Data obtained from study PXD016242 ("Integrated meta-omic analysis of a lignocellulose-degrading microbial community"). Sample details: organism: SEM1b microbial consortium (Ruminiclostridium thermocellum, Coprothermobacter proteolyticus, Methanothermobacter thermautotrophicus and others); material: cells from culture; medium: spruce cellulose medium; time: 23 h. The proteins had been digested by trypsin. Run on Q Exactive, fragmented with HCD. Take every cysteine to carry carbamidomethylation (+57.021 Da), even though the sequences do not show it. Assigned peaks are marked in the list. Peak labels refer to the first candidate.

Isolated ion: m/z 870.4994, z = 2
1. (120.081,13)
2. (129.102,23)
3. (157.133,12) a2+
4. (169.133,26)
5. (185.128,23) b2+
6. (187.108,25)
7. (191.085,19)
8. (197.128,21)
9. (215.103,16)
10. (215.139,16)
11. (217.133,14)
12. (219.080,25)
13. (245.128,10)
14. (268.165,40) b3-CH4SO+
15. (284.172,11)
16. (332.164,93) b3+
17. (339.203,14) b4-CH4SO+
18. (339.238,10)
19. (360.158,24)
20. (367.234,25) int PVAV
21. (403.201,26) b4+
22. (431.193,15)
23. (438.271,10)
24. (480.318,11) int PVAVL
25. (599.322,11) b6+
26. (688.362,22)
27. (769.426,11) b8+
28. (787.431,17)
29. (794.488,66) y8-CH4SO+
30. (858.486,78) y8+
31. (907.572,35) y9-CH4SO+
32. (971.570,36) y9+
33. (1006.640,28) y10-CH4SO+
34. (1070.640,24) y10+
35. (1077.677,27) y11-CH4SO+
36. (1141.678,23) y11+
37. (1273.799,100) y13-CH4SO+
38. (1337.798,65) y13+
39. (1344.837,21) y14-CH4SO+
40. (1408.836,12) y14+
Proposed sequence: ALM(+15.99)APVAVLPAAALLM(+15.99)R
Est. probability: 90%
Modifications: oxidation on M3 and oxidation on M16; Formula: C78H138N20O20S2; Error: +0.3 ppm; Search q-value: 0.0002; Protein's organism: Tepidanaerobacter acetatoxydans; Order taken from the database: A1-L2, P5-V6, P10-R17